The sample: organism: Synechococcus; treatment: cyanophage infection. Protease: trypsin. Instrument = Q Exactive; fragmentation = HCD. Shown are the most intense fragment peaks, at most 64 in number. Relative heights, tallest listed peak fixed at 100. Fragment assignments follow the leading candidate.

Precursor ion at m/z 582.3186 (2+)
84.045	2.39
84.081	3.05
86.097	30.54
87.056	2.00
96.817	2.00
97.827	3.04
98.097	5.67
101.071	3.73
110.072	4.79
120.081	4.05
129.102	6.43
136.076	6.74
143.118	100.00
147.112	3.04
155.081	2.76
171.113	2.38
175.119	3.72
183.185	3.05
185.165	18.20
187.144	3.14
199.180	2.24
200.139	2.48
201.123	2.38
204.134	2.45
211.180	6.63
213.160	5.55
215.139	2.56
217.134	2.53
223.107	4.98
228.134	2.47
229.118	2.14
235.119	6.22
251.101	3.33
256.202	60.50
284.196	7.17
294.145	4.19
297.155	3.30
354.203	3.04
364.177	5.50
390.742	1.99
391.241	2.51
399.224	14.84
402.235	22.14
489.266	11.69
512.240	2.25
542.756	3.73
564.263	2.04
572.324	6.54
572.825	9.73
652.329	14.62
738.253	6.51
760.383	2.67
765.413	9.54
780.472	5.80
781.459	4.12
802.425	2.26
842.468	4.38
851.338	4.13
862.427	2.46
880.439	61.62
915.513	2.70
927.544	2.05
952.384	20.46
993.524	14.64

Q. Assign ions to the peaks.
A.
- 147.112: y1 +K
- 402.235: y4 +PSA
- 489.266: y5 +S
- 652.329: y6 +Y
- 765.413: y7 +I
- 880.439: y8 +D
- 993.524: y9 +I
- 171.113: b1 +[Carbamidomethyl]-I
- 284.196: b2 +I
- 399.224: b3 +D
- 129.102: y1-H2O
- 200.139: y2-H2O
- 201.123: y2-NH3
- 862.427: y8-H2O
- 143.118: a1
- 256.202: a2
- 223.107: internal YS-CO
- 229.118: internal ID
- 251.101: internal YS
- 84.081: immonium K-NH3
- 86.097: immonium L/I
- 136.076: immonium Y

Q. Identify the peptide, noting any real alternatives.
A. [Carbamidomethyl]-IIDIYSPSAK
Conf.: 0.85

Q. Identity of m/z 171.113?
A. For m/z 171.113, the assignment is b1: the first residue (I), charge 1+.